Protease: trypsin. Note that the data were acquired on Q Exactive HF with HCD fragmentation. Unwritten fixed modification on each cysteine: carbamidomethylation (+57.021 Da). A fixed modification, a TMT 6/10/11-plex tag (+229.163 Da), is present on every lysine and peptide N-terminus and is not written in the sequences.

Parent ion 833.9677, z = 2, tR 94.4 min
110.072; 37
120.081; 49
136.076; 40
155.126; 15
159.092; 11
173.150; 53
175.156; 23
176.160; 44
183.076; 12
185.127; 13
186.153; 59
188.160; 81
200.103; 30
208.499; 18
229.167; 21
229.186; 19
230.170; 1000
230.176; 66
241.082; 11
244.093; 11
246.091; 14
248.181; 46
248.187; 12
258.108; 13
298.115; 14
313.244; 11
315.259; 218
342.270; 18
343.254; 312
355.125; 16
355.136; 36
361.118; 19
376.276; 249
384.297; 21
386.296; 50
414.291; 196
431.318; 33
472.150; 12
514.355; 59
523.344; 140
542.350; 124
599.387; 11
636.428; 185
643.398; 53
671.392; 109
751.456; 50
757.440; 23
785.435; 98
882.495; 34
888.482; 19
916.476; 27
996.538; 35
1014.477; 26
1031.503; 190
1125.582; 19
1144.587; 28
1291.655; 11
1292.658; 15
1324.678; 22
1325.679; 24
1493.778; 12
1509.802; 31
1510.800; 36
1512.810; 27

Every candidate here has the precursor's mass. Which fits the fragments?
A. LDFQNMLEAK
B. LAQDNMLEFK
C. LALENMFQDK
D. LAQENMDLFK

It is D, LAQENMDLFK. The b and y ion matches total 4 for A, 9 for B, 5 for C and 17 for D.

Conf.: high, 99%
Ion assignments:
ion	m/z
F immonium	120.081
internal AQ	200.103
tag ion	230.170
internal EN	244.093
internal NM	246.091
internal QE	258.108
a1	315.259
b1	343.254
internal NMD	361.118
y1	376.276
a2	386.296
b2	414.291
a3	514.355
y2	523.344
b3	542.350
y3	636.428
a4	643.398
b4	671.392
y4	751.456
a5	757.440
b5	785.435
y5	882.495
a6	888.482
b6	916.476
y6	996.538
b7-NH3	1014.477
b7	1031.503
y7	1125.582
b8	1144.587
b9	1291.655
b9 isotope	1292.658
y9	1324.678
y9 isotope	1325.679